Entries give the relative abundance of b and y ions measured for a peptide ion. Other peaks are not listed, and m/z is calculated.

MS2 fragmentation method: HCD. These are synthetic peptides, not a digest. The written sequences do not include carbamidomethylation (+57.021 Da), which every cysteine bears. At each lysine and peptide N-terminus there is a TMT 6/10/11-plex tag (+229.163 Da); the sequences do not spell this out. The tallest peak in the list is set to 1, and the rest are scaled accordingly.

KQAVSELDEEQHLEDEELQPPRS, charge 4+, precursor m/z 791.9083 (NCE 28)
(456.257, 1.000)(y4)  (858.464, 0.570)(b11++)  (618.332, 0.560)(b12+++)  (794.435, 0.470)(b10++)  (699.041, 0.450)(b14+++)  (656.026, 0.410)(b13+++)  (823.411, 0.340)(b17+++)  (903.792, 0.340)(b19+++)  (665.393, 0.320)(b8++)  (737.383, 0.270)(b15+++)
(1199.554, 0.270)(y10)  (780.397, 0.250)(b16+++)  (729.914, 0.220)(b9++)  (725.352, 0.190)(y12++)  (861.106, 0.150)(b18+++)  (1312.638, 0.150)(y11)  (584.315, 0.140)(y5)  (955.484, 0.140)(y8)  (1070.511, 0.140)(y9)  (697.399, 0.120)(y6)
(551.337, 0.110)(b6++)  (443.300, 0.100)(b4++)  (607.879, 0.090)(b7++)  (826.442, 0.090)(y7)  (789.381, 0.070)(y13++)  (918.424, 0.060)(y15++)  (359.204, 0.050)(y3)  (926.994, 0.050)(b12++)  (294.218, 0.030)(b1++)  (393.766, 0.030)(b3++)
(486.816, 0.030)(b5++)

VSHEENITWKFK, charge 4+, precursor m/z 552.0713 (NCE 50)
(416.271, 1.000)(b2)  (329.239, 0.520)(b1)  (277.168, 0.360)(b3++)  (553.330, 0.330)(b3)  (341.690, 0.240)(b4++)  (523.344, 0.230)(y2)  (376.276, 0.190)(y1)  (406.211, 0.110)(b5++)  (682.372, 0.070)(b4)  (440.805, 0.060)(y3++)
(463.232, 0.050)(b6++)  (533.844, 0.050)(y4++)  (584.368, 0.040)(y5++)  (811.415, 0.030)(b5)  (925.458, 0.020)(b6)  (880.602, 0.010)(y3)

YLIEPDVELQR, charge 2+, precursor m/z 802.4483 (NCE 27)
(644.373, 1.000)(y5)  (748.444, 0.800)(b4)  (393.234, 0.600)(b1)  (506.318, 0.600)(b2)  (856.452, 0.600)(y7)  (960.524, 0.600)(b6)  (619.402, 0.400)(b3)  (1211.663, 0.400)(y10)  (175.119, 0.200)(y1)  (416.262, 0.200)(y3)
(985.495, 0.200)(y8)  (1098.579, 0.200)(y9)  (1188.635, 0.200)(b8)

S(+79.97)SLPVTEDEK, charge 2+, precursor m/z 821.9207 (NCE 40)
(505.318, 1.000)(y2)  (376.276, 0.660)(y1)  (1046.557, 0.540)(y7)  (850.436, 0.330)(y5)  (620.345, 0.280)(y3)  (397.169, 0.230)(b1)  (749.388, 0.150)(y4)  (597.285, 0.130)(b3)  (484.201, 0.090)(b2)  (949.504, 0.080)(y6)
(1159.641, 0.050)(y8)  (793.406, 0.030)(b5)

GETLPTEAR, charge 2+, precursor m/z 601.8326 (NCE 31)
(246.156, 1.000)(y2)  (957.509, 0.710)(b7)  (630.366, 0.650)(b4)  (175.119, 0.270)(y1)  (517.282, 0.160)(b3)  (1028.546, 0.150)(b8)  (573.299, 0.140)(y5)  (416.234, 0.130)(b2)  (787.431, 0.130)(y7)  (828.466, 0.100)(b6)
(686.383, 0.060)(y6)  (287.192, 0.040)(b1)  (916.473, 0.040)(y8)  (727.419, 0.010)(b5)

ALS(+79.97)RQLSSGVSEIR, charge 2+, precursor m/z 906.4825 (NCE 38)
(288.203, 1.000)(y2)  (175.119, 0.570)(y1)  (301.207, 0.220)(b1)  (414.291, 0.140)(b2)  (834.432, 0.110)(y8)  (616.341, 0.070)(y11++)  (947.516, 0.070)(y9)  (1075.574, 0.070)(y10)  (747.400, 0.050)(y7)  (504.278, 0.040)(y4)
(660.367, 0.040)(y6)  (417.246, 0.030)(y3)  (603.346, 0.010)(y5)  (1231.675, 0.010)(y11)